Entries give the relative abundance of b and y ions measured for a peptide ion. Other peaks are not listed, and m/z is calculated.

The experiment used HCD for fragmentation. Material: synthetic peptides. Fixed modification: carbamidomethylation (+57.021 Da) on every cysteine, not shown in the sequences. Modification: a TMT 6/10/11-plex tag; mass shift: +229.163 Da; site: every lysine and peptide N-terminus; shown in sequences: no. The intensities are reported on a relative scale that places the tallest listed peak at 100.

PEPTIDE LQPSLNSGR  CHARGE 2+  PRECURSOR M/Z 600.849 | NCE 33
[
175.119 [31] = y1
232.140 [4] = y2
319.172 [3] = y3
343.254 [78] = b1
433.215 [5] = y4
471.313 [100] = b2
546.299 [5] = y5
568.366 [2] = b3
633.331 [5] = y6
655.398 [16] = b4
730.384 [79] = y7
768.482 [17] = b5
858.443 [35] = y8
882.525 [13] = b6
969.557 [6] = b7
1026.578 [11] = b8
]

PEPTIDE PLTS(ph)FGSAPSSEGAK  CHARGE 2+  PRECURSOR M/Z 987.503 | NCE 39
[
327.223 [6] = b1
376.276 [100] = y1
440.307 [54] = b2
447.313 [15] = y2
504.334 [50] = y3
541.355 [19] = b3
633.377 [11] = y4
720.409 [10] = y5
807.441 [4] = y6
904.494 [52] = y7
975.531 [12] = y8
1062.563 [6] = y9
1119.584 [9] = y10
1266.653 [3] = y11
]

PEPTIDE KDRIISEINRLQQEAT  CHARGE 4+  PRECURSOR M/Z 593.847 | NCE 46
[
120.066 [100] = y1
191.103 [19] = y2
286.857 [13] = b3(3+)
294.218 [3] = b1(2+)
351.731 [37] = b2(2+)
391.257 [4] = b6(3+)
429.782 [26] = b3(2+)
434.271 [34] = b7(3+)
471.966 [5] = b8(3+)
509.980 [17] = b9(3+)
542.866 [4] = b5(2+)
562.014 [37] = b10(3+)
586.382 [8] = b6(2+)
599.709 [18] = b11(3+)
642.395 [95] = b12(3+)
650.903 [54] = b7(2+)
685.081 [21] = b13(3+)
702.455 [22] = b2
707.445 [26] = b8(2+)
728.095 [11] = b14(3+)
764.467 [24] = b9(2+)
]

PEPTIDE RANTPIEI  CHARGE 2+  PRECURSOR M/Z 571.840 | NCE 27
[
441.772 [4] = b6(2+)
471.281 [1] = y4
506.293 [14] = b7(2+)
571.351 [100] = b3
882.536 [1] = b6
]

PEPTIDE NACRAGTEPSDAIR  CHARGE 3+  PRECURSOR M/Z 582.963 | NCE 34
[
175.119 [59] = y1
288.203 [3] = y2
329.680 [14] = y6(2+)
344.213 [6] = b1
359.240 [99] = y3
366.195 [25] = b4(2+)
394.201 [1] = y7(2+)
401.713 [3] = b5(2+)
415.250 [6] = b2
430.224 [2] = b6(2+)
474.267 [2] = y4
480.748 [6] = b7(2+)
545.269 [66] = b8(2+)
561.299 [5] = y5
575.281 [4] = b3
586.805 [2] = y11(2+)
637.311 [4] = b10(2+)
658.352 [39] = y6
666.820 [1] = y12(2+)
694.825 [100] = b11(2+)
702.338 [4] = y13(2+)
730.344 [38] = b12(2+)
786.885 [17] = b13(2+)
787.394 [17] = y7
888.442 [2] = y8
945.464 [4] = y9
1016.501 [4] = y10
]

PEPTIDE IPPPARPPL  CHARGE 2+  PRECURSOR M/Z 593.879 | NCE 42
[
229.155 [19] = y2
325.703 [7] = y6(2+)
326.207 [35] = y3
343.254 [65] = b1
374.229 [17] = y7(2+)
422.756 [3] = y8(2+)
431.279 [4] = b6(2+)
440.307 [5] = b2
482.309 [3] = y4
553.346 [2] = y5
650.398 [25] = y6
705.450 [2] = b5
747.451 [21] = y7
844.504 [100] = y8
]

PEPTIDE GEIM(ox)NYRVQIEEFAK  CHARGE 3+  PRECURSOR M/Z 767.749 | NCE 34
[
287.192 [25] = b1
376.276 [100] = y1
416.234 [75] = b2
447.313 [62] = y2
529.318 [44] = b3
555.284 [19] = b7(2+)
594.381 [69] = y3
668.848 [12] = b9(2+)
674.893 [6] = y9(2+)
676.354 [19] = b4
723.424 [88] = y4
725.390 [12] = b10(2+)
756.425 [25] = y10(2+)
789.911 [12] = b11(2+)
790.397 [19] = b5
813.446 [19] = y11(2+)
852.466 [56] = y5
854.432 [19] = b12(2+)
927.966 [6] = b13(2+)
963.485 [6] = b14(2+)
965.551 [25] = y6
1093.609 [19] = y7
1192.677 [12] = y8
]

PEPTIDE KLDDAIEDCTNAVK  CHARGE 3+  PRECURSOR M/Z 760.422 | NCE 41
[
294.218 [5] = b1(2+)
350.760 [2] = b2(2+)
376.276 [39] = y1
408.273 [26] = b3(2+)
465.787 [100] = b4(2+)
475.344 [20] = y2
501.305 [29] = b5(2+)
546.381 [14] = y3
557.847 [10] = b6(2+)
587.428 [6] = b1
622.369 [7] = b7(2+)
660.424 [11] = y4
679.882 [16] = b8(2+)
700.512 [1] = b2
759.897 [1] = b9(2+)
761.472 [4] = y5
815.539 [5] = b3
921.503 [2] = y6
930.566 [15] = b4
1001.603 [6] = b5
1036.529 [2] = y7
1114.687 [2] = b6
1165.572 [1] = y8
1243.730 [1] = b7
1358.757 [2] = b8
]

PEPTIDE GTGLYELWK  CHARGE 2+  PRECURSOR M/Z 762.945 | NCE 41
[
287.192 [22] = b1
376.276 [57] = y1
388.239 [19] = b2
445.261 [48] = b3
558.345 [62] = b4
562.355 [51] = y2
675.439 [30] = y3
721.408 [47] = b5
804.482 [16] = y4
850.451 [100] = b6
963.535 [31] = b7
967.545 [12] = y5
1080.629 [2] = y6
1137.651 [4] = y7
1149.614 [5] = b8
1238.698 [2] = y8
]

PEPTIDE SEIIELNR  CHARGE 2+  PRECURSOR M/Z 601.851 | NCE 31
[
175.119 [40] = y1
402.246 [50] = y3
446.245 [30] = b2
559.329 [30] = b3
644.373 [20] = y5
672.413 [40] = b4
757.457 [20] = y6
801.456 [100] = b5
886.499 [20] = y7
914.540 [40] = b6
1028.583 [30] = b7
]

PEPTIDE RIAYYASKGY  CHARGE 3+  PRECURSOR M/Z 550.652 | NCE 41
[
182.081 [30] = y1
193.639 [24] = b1(2+)
239.103 [8] = y2
285.700 [18] = b3(2+)
367.232 [22] = b4(2+)
386.271 [28] = b1
448.763 [33] = b5(2+)
484.282 [24] = b6(2+)
499.355 [4] = b2
527.798 [14] = b7(2+)
570.393 [27] = b3
596.361 [43] = y3
683.393 [100] = y4
733.456 [46] = b4
754.430 [91] = y5
896.519 [31] = b5
917.493 [36] = y6
967.556 [18] = b6
1054.588 [24] = b7
1080.556 [7] = y7
1151.593 [6] = y8
1264.677 [5] = y9
]

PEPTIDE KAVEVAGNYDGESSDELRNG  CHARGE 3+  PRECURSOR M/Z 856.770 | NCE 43
[
190.082 [3] = y2
294.218 [13] = b1(2+)
329.736 [26] = b2(2+)
346.183 [6] = y3
379.270 [33] = b3(2+)
443.792 [100] = b4(2+)
459.267 [21] = y4
493.326 [31] = b5(2+)
528.845 [20] = b6(2+)
557.355 [15] = b7(2+)
587.428 [16] = b1
588.310 [29] = y5
614.377 [14] = b8(2+)
658.465 [10] = b2
703.337 [4] = y6
753.422 [4] = b10(2+)
757.534 [9] = b3
790.369 [7] = y7
877.401 [13] = y8
886.576 [20] = b4
985.645 [5] = b5
1006.444 [2] = y9
1056.682 [3] = b6
1063.465 [22] = y10
1113.703 [3] = b7
1178.492 [7] = y11
1341.555 [3] = y12
]

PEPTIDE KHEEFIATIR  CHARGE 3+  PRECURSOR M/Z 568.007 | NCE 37
[
175.119 [100] = y1
287.190 [4] = y5(2+)
288.203 [10] = y2
294.218 [14] = b1(2+)
362.747 [16] = b2(2+)
389.251 [5] = y3
427.268 [25] = b3(2+)
460.288 [11] = y4
491.790 [43] = b4(2+)
558.296 [12] = y9(2+)
565.324 [72] = b5(2+)
573.372 [9] = y5
587.428 [10] = b1
621.866 [42] = b6(2+)
657.385 [48] = b7(2+)
707.908 [17] = b8(2+)
720.440 [26] = y6
764.450 [17] = b9(2+)
849.483 [27] = y7
1115.584 [23] = y9
]